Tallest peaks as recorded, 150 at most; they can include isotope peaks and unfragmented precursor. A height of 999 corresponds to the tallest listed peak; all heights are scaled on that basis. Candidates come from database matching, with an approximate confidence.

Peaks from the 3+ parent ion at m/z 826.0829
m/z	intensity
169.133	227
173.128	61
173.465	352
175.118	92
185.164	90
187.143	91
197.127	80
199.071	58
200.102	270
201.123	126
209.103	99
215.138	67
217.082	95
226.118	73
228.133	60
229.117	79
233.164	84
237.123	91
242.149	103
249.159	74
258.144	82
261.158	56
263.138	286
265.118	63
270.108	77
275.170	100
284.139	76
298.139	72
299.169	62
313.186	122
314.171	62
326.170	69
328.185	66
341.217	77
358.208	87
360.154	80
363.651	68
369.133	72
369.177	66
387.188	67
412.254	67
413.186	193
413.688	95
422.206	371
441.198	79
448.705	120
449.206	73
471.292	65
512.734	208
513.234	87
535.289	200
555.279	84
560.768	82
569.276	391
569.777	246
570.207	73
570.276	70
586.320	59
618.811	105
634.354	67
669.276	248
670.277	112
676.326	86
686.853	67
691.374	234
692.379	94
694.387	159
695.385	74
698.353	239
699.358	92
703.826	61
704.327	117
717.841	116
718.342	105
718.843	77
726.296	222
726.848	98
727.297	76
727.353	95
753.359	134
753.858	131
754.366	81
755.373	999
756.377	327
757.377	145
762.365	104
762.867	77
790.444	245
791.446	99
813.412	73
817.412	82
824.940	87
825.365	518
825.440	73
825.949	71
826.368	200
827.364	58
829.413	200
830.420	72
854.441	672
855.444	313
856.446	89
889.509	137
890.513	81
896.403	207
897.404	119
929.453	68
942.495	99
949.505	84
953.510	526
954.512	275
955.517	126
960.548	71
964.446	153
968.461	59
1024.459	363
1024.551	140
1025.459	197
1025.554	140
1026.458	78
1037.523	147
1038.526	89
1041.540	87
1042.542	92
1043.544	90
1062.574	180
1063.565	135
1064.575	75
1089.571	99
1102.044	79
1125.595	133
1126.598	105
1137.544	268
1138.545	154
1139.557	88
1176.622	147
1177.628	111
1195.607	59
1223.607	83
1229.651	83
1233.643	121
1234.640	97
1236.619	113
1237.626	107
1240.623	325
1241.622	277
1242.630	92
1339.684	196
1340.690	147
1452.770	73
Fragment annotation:
755.373 y6
854.441 y7
953.510 y8
569.276 b11 2+
422.206 y3
1024.459 b10
756.377 y6 M+1
1240.623 y11
855.444 y7 M+1
1241.622 y11 M+1
954.512 y8 M+1
200.102 internal-AQ
1137.544 b11
669.276 b6
569.777 b11 2+ M+1
790.444 y7-CH4SO
698.353 y5
691.374 y6-CH4SO
726.296 b7
512.734 b10 2+
896.403 b9
535.289 y4
1025.459 b10 M+1
1339.684 y12
413.186 b8 2+
1138.545 b11 M+1
1176.622 y11-CH4SO
1340.690 y12 M+1
757.377 y6 M+2
1025.554 y9 M+1
1024.551 y9
889.509 y8-CH4SO
753.359 b15-H2O 2+
1125.595 y10
753.858 b15-H2O 2+ M+1
955.517 y8 M+2
313.186 internal-AQL
448.705 b9 2+
897.404 b9 M+1
717.841 b14-H2O 2+
1236.619 b12
670.277 b6 M+1
1177.628 y11-CH4SO M+1
1237.626 b12 M+1
618.811 b12 2+
1126.598 y10 M+1
718.342 b14-H2O 2+ M+1
762.365 b15 2+
242.149 internal-QL
275.170 y2
791.446 y7-CH4SO M+1
209.103 b2
726.848 b14 2+
217.082 internal-DT
413.688 b8 2+ M+1
727.353 b14 2+ M+1
692.379 y6-CH4SO M+1
1242.630 y11 M+2
699.358 y5 M+1
856.446 y7 M+2
1139.557 b11 M+2
513.234 b10 2+ M+1
358.208 y3-CH4SO
676.326 b13 2+
258.144 y2-NH3
890.513 y8-CH4SO M+1
754.366 b15-H2O 2+ M+2
1026.458 b10 M+2
718.843 b14-H2O 2+ M+2
341.217 internal-QLV
762.867 b15 2+ M+1
727.297 b7 M+1
449.206 b9 2+ M+1
570.207 b5
1452.770 y13
369.133 b3
960.548 y9-CH4SO
570.276 b11 2+ M+2
363.651 b7 2+
387.188 internal-VDTA
634.354 y5-CH4SO
412.254 internal-VAQL
328.185 internal-LVD
471.292 y4-CH4SO
299.169 internal-VAQ
228.133 internal-GVA
199.071 internal-DT-H2O
Putative IDs:
- AHC[Carbamidomethyl]SNVGVAQLVDTAVVGYLM[Oxidation]QK: very high
Modified residues: carbamidomethylation on C3 and oxidation on M21
Formula: C106H174N30O34S2
Calculated monoisotopic mass: 2475.2250 Da
Error: +0.7 ppm
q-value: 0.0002
Order taken from the database: A1-H2, S4-N5, Q22-K23

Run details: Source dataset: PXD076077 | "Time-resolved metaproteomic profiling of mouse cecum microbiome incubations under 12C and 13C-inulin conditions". Digestion of the proteins employed trypsin. Note that the data were acquired on Orbitrap Fusion with HCD fragmentation.